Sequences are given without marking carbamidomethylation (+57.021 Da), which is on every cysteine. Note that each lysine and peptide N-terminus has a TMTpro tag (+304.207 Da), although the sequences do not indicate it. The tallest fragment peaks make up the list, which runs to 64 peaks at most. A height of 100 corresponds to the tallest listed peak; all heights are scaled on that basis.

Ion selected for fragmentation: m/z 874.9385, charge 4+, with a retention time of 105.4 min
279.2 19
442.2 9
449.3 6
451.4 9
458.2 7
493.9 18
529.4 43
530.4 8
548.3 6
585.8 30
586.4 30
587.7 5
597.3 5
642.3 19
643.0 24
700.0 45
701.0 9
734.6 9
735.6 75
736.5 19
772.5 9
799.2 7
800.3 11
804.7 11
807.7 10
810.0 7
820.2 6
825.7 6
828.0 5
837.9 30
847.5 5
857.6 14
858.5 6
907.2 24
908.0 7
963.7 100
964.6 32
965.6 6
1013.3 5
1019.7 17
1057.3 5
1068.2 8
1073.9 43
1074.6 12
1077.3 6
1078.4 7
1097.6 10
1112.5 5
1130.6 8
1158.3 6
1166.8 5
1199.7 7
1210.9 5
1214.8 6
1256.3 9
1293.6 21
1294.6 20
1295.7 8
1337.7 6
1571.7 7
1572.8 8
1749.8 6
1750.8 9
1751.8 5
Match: HLDSSAAAIIDAPMDIPGLNLSQQEYYPY, probable, 90%
PTMs: only the fixed ones
Theoretical neutral mass: 3495.7193 Da
Precursor mass error: +1.6 ppm
Bonds covered: 11 of 28
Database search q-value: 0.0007
From protein: V-type proton ATPase subunit C 1 (ATP6V1C1, P21283)
Residues: 341-369
Protein's organism: Homo sapiens
Residues the ladder does not order: H1-A6, I10-D11, P13-D15, P17-L21, S22-Q24, E25-Y27, P28-Y29
Peak assignments:
ion	m/z
y(2)	279.2
y(5)	734.6
y(8)	1077.3
y(13)	1571.7
b(6)^2	458.2
b(7)^2	493.9
b(8)^2	529.4
b(9)^2	585.8
b(11)^2	700.0
b(12)^2	735.6
b(15)^2	907.2
b(16)^2	963.7
b(21)^2	1210.9
y(3) or b(1)	442.2
a(3) or b(10)^2	642.3
y(13)+i	1572.8

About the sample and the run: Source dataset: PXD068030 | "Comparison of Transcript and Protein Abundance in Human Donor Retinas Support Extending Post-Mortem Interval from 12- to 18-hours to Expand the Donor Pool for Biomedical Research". Species of origin: Homo sapiens. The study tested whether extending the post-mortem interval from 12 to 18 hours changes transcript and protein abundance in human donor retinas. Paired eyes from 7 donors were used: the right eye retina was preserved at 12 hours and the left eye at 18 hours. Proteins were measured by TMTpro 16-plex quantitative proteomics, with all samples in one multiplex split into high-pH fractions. Recorded for this sample: material: retina (macular punch inferior to fovea); mixed in multiplex: post-mortem interval 12 h and 18 h, 7 donors; fraction: high pH fraction 26% acetonitrile. The protein sample was treated with trypsin for digestion. MS2 spectra: CID, acquired on Orbitrap Eclipse. Fragment masses are of low resolution, good to about 0.5 m/z.